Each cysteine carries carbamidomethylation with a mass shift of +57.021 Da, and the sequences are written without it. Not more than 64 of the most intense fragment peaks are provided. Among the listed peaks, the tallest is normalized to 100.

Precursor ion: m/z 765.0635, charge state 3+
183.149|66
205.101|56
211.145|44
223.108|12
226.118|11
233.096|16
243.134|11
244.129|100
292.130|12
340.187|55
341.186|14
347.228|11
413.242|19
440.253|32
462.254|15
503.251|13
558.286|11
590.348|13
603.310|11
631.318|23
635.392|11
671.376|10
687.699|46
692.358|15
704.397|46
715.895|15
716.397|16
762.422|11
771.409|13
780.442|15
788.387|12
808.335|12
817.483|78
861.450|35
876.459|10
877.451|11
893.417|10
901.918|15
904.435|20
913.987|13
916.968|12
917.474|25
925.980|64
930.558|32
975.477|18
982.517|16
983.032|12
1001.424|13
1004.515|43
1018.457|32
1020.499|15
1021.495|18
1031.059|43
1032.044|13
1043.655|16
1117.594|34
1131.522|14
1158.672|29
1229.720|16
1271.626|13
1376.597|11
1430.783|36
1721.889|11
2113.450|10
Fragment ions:
- y3, 347.23
- y4, 462.25
- y5, 590.35
- y6, 704.40
- y7, 817.48
- y8, 930.56
- y9, 1043.66
- y10, 1158.67
- y11, 1229.72
- y13, 1430.78
- y13^2+, 715.90
- y15, 1721.89
- y15^2+, 861.45
- y16^2+, 925.98
- y17^2+, 982.52
- y18^2+, 1031.06
- y18^3+, 687.70
- b2, 233.10
- y14-17^2+, 771.41
- y16-18^2+, 916.97
- y16-17^2+, 917.47
- a2, 205.10
- PIE internal, 340.19
- PIEY internal, 503.25
- y13^2+ 13C, 716.40
Putative peptide: TMPIEYQSNADLIINKDTVK - very strong, 99%
PTMs: none
Chemical formula: C100H165N25O34S
Precursor mass error: +0.7 ppm
Bonds covered: 14 of 19
From protein: ABC transporter substrate binding protein (ANACAC_00294, B0M9S1)
Position in protein: 294-313
Measured neutral mass: 2292.169 Da
Further peaks fit a co-eluting peptide: LGLELGANYAVNPAK, charge 2, m/z 765.43; its peaks: b4 413.24, y8 876.46, y10 1004.52, y11 1117.59

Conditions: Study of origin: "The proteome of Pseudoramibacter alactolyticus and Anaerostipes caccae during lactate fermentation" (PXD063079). The study covers Anaerostipes caccae and Pseudoramibacter alactolyticus. Recorded for this sample: material: cells; time: mid-exponential phase. Proteins were cut into peptides with trypsin. Peptides were fragmented with HCD and the spectra were recorded on Q Exactive.